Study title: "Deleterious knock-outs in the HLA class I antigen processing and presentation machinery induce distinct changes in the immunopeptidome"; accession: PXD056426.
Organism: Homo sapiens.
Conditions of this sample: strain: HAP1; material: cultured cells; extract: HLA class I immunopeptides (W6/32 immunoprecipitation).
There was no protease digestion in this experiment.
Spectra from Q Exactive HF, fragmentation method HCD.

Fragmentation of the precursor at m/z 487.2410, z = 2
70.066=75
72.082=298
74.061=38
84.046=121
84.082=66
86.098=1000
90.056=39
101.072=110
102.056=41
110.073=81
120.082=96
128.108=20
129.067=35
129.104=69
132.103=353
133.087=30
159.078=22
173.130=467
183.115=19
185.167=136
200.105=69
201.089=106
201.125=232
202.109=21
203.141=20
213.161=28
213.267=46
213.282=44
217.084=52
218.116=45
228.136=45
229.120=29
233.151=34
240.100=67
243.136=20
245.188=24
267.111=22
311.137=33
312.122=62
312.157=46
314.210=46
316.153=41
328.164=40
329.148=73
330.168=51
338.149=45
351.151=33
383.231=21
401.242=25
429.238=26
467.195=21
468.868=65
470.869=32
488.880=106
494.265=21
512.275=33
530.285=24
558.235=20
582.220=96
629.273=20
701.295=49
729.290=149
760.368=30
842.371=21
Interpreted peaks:
y1	132.10
y2	245.19
b2	201.09
b3	338.15
b4	467.20
b5	582.22
b6	729.29
b7	842.37
a6	701.30
Imm-E-18	84.05
Imm-L/I	86.10
Imm-E	102.06
Imm-H	110.07
Imm-F	120.08
Candidate peptides:
1) AEHEDFLL	99%
Calculated mass: 972.4553 Da
Precursor mass error: +12.5 ppm
Backbone bonds with an ion: 6 of 7
From protein: E3 ubiquitin-protein ligase RNF216 (RNF216, Q9NWF9)
Location: 490-497
Taxon: Homo sapiens